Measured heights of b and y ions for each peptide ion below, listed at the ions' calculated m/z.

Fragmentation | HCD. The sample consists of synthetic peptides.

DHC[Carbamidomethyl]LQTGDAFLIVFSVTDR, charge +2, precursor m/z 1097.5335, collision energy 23
moz=175.119 height=42 annotation=y1
moz=253.093 height=60 annotation=b2
moz=391.194 height=16 annotation=y3
moz=413.124 height=30 annotation=b3
moz=526.208 height=42 annotation=b4
moz=577.294 height=61 annotation=y5
moz=654.266 height=73 annotation=b5
moz=724.362 height=63 annotation=y6
moz=755.314 height=40 annotation=b6
moz=812.336 height=14 annotation=b7
moz=823.431 height=100 annotation=y7
moz=927.362 height=49 annotation=b8
moz=936.515 height=50 annotation=y8
moz=971.491 height=16 annotation=y17^2+
moz=998.400 height=40 annotation=b9
moz=1040.020 height=35 annotation=y18^2+
moz=1049.599 height=33 annotation=y9
moz=1145.468 height=31 annotation=b10
moz=1196.667 height=26 annotation=y10
moz=1258.552 height=17 annotation=b11
moz=1267.704 height=42 annotation=y11
moz=1371.636 height=58 annotation=b12
moz=1439.753 height=33 annotation=y13
moz=1470.705 height=34 annotation=b13
moz=1540.801 height=33 annotation=y14

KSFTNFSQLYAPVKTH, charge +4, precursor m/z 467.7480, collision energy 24
moz=156.077 height=100 annotation=y1
moz=257.124 height=5 annotation=y2
moz=291.174 height=43 annotation=y5^2+
moz=326.692 height=20 annotation=y6^2+
moz=363.184 height=9 annotation=b6^2+
moz=381.877 height=14 annotation=y10^3+
moz=406.701 height=20 annotation=b7^2+
moz=408.224 height=36 annotation=y7^2+
moz=430.900 height=14 annotation=y11^3+
moz=464.250 height=14 annotation=b4
moz=464.766 height=89 annotation=y8^2+
moz=528.795 height=66 annotation=y9^2+
moz=572.311 height=90 annotation=y10^2+
moz=578.293 height=66 annotation=b5
moz=581.341 height=60 annotation=y5
moz=645.846 height=16 annotation=y11^2+
moz=652.378 height=30 annotation=y6
moz=725.362 height=36 annotation=b6
moz=812.394 height=7 annotation=b7
moz=815.441 height=23 annotation=y7
moz=928.525 height=8 annotation=y8
moz=1505.775 height=6 annotation=y13

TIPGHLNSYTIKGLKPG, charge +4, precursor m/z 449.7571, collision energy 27
moz=173.092 height=27 annotation=y2
moz=215.139 height=14 annotation=b2
moz=300.197 height=3 annotation=y6^2+
moz=393.224 height=11 annotation=y11^3+
moz=471.293 height=8 annotation=y5
moz=476.605 height=21 annotation=y13^3+
moz=495.612 height=6 annotation=y14^3+
moz=527.963 height=100 annotation=y15^3+
moz=574.330 height=3 annotation=b16^3+
moz=589.332 height=11 annotation=y11^2+
moz=645.874 height=7 annotation=y12^2+
moz=813.519 height=3 annotation=y8

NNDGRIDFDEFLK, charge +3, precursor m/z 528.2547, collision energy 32
moz=147.113 height=70 annotation=y1
moz=204.136 height=3 annotation=y3^2+
moz=229.093 height=15 annotation=b2
moz=260.197 height=40 annotation=y2
moz=326.171 height=4 annotation=y5^2+
moz=344.120 height=3 annotation=b3
moz=399.705 height=9 annotation=y6^2+
moz=407.265 height=31 annotation=y3
moz=536.308 height=48 annotation=y4
moz=591.811 height=8 annotation=y9^2+
moz=620.322 height=100 annotation=y10^2+
moz=651.335 height=59 annotation=y5
moz=670.327 height=2 annotation=b6
moz=677.836 height=90 annotation=y11^2+
moz=718.826 height=9 annotation=b12^2+
moz=734.857 height=43 annotation=y12^2+
moz=785.354 height=3 annotation=b7
moz=798.403 height=38 annotation=y6
moz=913.430 height=16 annotation=y7
moz=1026.514 height=4 annotation=y8
moz=1176.492 height=3 annotation=b10
moz=1323.560 height=3 annotation=b11

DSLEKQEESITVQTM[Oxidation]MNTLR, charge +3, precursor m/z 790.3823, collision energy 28
moz=175.119 height=100 annotation=y1
moz=389.251 height=18 annotation=y3
moz=441.712 height=20 annotation=y7^2+
moz=445.193 height=20 annotation=b4
moz=480.219 height=20 annotation=b8^2+
moz=503.294 height=35 annotation=y4
moz=505.742 height=21 annotation=y8^2+
moz=630.801 height=80 annotation=b11^2+
moz=634.334 height=32 annotation=y5
moz=882.417 height=69 annotation=y7
moz=959.432 height=34 annotation=b8
moz=1010.476 height=98 annotation=y8
moz=1046.464 height=53 annotation=b9
moz=1109.544 height=59 annotation=y9
moz=1159.548 height=27 annotation=b10

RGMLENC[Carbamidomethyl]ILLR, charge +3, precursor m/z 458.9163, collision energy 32
moz=173.089 height=11 annotation=b3^2+
moz=175.119 height=29 annotation=y1
moz=201.147 height=1 annotation=y3^2+
moz=214.130 height=2 annotation=b2
moz=229.631 height=1 annotation=b4^2+
moz=288.203 height=22 annotation=y2
moz=294.152 height=3 annotation=b5^2+
moz=337.705 height=1 annotation=y5^2+
moz=345.170 height=21 annotation=b3
moz=351.174 height=3 annotation=b6^2+
moz=401.287 height=100 annotation=y3
moz=431.189 height=5 annotation=b7^2+
moz=458.254 height=56 annotation=b4
moz=514.371 height=41 annotation=y4
moz=587.297 height=42 annotation=b5
moz=674.402 height=20 annotation=y5
moz=701.340 height=22 annotation=b6
moz=788.445 height=10 annotation=y6
moz=861.371 height=11 annotation=b7
moz=917.487 height=1 annotation=y7
moz=974.455 height=2 annotation=b8